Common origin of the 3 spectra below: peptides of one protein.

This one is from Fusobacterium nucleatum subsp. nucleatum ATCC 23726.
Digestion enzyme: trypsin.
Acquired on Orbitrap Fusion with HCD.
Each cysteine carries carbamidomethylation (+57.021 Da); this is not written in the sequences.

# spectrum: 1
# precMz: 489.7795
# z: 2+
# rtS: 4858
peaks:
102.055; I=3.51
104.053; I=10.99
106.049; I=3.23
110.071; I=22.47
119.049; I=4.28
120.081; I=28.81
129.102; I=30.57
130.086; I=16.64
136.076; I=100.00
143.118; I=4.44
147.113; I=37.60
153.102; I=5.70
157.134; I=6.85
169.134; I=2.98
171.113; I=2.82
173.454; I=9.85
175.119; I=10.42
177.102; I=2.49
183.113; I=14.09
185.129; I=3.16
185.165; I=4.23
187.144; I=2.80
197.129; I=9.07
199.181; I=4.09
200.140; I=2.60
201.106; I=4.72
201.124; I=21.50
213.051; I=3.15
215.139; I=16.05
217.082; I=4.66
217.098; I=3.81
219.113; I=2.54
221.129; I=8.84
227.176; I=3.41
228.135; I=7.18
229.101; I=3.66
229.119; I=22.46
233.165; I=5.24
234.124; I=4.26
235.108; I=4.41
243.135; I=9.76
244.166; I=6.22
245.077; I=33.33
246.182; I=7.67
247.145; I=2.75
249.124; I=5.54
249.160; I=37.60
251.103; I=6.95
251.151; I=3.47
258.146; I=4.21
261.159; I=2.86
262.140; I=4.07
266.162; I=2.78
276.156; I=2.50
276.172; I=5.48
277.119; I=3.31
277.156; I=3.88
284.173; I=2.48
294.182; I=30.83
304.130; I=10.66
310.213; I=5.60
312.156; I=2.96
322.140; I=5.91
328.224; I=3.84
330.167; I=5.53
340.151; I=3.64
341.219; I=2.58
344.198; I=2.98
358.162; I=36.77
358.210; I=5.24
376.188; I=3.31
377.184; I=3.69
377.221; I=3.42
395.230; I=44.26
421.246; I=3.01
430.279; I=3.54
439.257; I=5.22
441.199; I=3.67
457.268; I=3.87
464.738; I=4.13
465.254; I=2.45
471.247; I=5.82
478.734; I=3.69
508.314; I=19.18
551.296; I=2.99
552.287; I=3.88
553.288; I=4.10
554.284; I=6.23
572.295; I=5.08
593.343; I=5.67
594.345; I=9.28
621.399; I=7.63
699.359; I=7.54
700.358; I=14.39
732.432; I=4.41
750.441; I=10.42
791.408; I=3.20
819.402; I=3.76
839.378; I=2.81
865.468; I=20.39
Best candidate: IDEIITFK
Certainty: 0.99
Peak identities:
imm. E	102.055
imm. F	120.081
y1-H2O	129.102
y1-NH3	130.086
y1	147.113
a2	201.124
b2	229.119
y2-H2O	276.172
y2-NH3	277.156
y2	294.182
int(IIT-H2O)	310.213
int(IIT)	328.224
a3	330.167
b3-H2O	340.151
b3	358.162
y3-H2O	377.221
y3	395.230
int(EIIT)	457.268
b4	471.247
y4	508.314
y5	621.399
y6-H2O	732.432
y6	750.441
y7	865.468

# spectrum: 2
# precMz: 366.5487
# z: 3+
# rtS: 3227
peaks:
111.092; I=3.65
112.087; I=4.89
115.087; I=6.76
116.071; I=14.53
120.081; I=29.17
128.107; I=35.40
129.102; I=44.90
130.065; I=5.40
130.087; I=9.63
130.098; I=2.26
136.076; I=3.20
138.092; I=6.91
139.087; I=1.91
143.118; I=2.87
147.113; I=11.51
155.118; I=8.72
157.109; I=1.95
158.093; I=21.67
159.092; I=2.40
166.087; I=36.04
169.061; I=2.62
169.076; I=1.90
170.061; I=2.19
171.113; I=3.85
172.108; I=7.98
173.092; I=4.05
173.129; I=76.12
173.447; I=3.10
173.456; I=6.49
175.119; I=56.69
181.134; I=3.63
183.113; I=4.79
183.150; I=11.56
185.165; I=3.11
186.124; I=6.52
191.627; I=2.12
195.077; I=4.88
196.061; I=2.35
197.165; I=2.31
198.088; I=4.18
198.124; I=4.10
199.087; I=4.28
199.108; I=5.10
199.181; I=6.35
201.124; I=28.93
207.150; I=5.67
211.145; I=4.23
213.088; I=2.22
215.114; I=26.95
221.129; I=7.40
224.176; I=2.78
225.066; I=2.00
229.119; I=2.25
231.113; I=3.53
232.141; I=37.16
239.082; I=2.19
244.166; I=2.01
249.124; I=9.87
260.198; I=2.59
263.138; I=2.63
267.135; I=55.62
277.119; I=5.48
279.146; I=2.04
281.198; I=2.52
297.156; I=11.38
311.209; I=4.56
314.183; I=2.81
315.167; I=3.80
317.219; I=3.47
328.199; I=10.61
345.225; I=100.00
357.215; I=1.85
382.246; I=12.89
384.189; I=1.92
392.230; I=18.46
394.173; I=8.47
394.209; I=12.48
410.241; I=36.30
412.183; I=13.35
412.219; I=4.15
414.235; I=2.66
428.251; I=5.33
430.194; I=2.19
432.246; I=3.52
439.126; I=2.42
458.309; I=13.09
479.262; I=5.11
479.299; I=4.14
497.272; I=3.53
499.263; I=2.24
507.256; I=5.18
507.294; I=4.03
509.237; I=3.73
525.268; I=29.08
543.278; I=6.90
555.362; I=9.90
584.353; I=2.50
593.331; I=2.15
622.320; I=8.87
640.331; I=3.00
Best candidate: EGKIDPIIGR
Certainty: 0.99
Peak identities:
imm. R-NH3	112.087
y1-H2O	157.109
y1-NH3	158.093
b2-H2O	169.061
y1	175.119
y2-NH3	215.114
y2	232.141
b5-H2O^2+	263.138
b3-H2O	297.156
b3	315.167
y3-NH3	328.199
y3	345.225
int(KID)	357.215
b4-H2O	410.241
int(GKID)	414.235
b4	428.251
y4	458.309
b5-H2O	525.268
b5	543.278
y5	555.362
b6-H2O	622.320
b6	640.331

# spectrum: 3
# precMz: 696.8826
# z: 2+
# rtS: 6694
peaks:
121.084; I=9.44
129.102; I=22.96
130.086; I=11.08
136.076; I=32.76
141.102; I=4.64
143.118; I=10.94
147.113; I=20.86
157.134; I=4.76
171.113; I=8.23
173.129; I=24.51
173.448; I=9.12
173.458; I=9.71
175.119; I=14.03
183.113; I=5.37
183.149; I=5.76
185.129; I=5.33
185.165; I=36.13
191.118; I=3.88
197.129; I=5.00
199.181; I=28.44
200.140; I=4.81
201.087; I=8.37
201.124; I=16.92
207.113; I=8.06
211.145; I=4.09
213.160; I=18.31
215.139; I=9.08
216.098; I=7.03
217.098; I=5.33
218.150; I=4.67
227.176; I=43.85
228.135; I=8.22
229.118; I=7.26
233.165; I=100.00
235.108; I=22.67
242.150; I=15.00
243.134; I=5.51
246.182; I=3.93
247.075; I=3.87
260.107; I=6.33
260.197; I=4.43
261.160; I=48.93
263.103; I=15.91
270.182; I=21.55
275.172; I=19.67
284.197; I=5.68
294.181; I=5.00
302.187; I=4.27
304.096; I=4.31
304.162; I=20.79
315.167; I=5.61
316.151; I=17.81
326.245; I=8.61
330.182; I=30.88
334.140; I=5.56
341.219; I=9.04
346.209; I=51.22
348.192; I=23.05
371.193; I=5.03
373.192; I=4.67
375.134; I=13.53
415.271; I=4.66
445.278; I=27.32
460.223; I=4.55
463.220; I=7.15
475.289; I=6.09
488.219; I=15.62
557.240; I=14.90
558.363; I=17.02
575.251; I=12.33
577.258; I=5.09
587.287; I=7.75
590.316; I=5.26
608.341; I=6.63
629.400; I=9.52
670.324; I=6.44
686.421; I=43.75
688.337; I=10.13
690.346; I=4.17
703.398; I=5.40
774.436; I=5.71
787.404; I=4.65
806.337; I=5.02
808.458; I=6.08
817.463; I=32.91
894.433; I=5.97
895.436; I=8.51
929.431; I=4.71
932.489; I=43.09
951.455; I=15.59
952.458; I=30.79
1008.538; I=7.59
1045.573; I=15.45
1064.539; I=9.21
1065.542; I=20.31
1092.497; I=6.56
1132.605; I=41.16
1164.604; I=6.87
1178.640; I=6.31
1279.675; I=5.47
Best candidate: IFSLDMGALVAGAK
Certainty: 0.99
Peak identities:
y1-H2O	129.102
y1-NH3	130.086
int(VA-CO)	143.118
y1	147.113
int(AL-CO)	157.134
int(VA)	171.113
int(AL)	185.129
int(LV-CO)	185.165
y2-H2O	200.140
y2-NH3	201.124
int(FS-CO)	207.113
int(LV)	213.160
int(FS-H2O)	217.098
y2	218.150
int(VAG)	228.135
int(LD)	229.118
a2	233.165
int(FS)	235.108
int(GAL)	242.150
int(DM)	247.075
int(MGA)	260.107
b2	261.160
y3	275.172
int(ALV)	284.197
int(DMG)	304.096
int(SLD)	316.151
b3-H2O	330.182
int(GALV)	341.219
y4	346.209
b3	348.192
int(MGAL)	373.192
int(DMGA)	375.134
y5	445.278
int(FSLD)	463.220
y6	558.363
y7	629.400
y8	686.421
y9	817.463
y10	932.489
y11	1045.573
y12	1132.605
y13	1279.675

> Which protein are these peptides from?
Chaperone protein ClpB (clpB, Q8RHQ8).

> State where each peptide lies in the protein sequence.
EGKIDPIIGR (172-181), IFSLDMGALVAGAK (235-248), IDEIITFK (756-763).

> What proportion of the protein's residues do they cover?
32 of its 857 residues (4%).